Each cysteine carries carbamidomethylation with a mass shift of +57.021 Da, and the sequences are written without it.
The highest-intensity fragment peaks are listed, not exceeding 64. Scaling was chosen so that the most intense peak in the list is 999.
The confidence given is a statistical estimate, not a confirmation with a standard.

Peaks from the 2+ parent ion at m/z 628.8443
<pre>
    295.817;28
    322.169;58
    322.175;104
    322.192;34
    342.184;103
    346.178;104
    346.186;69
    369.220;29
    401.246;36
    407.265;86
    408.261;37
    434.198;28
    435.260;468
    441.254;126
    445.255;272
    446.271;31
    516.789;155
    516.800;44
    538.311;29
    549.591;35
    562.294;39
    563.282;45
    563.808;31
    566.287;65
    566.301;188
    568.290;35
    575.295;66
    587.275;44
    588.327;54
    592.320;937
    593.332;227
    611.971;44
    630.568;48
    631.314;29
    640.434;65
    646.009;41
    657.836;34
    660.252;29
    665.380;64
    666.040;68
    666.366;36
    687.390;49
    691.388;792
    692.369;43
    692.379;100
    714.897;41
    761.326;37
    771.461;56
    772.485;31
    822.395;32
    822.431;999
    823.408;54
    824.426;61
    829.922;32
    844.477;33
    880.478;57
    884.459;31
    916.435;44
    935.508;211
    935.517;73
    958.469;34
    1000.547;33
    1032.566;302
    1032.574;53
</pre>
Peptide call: (pyro)-QIPIMVFVGNR 99%
Modified residues: cyclisation to pyroglutamate on the N-terminus
Calculated monoisotopic mass: 1255.6747 Da
Precursor error: -0.5 ppm
Explained intensity: 68%
Measured neutral mass: 1255.674 Da
Fragment annotation: y3+ 346.186, y4+ 445.255, y5+ 592.320, y6+ 691.388, y7+ 822.431, y8+ 935.517, y9+ 1032.566, y9++ 516.789, b3+ 322.175, b4+ 435.260, b5+ 566.301, b6+ 665.380, y5-NH3+ 575.295, a4+ 407.265, int PIM 342.184, int PIMV 441.254, int PIMVF 588.327, int PIMVFV 687.390

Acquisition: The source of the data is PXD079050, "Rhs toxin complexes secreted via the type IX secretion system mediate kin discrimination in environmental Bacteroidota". In terms of species, the sample is from Chryseobacterium nematophagum. Experimental condition: material: culture supernatant (secreted proteins); time: overnight culture; extract: TCA precipitation. Digestion was done with trypsin. The mass spectrometer used for acquisition was timsTOF HT.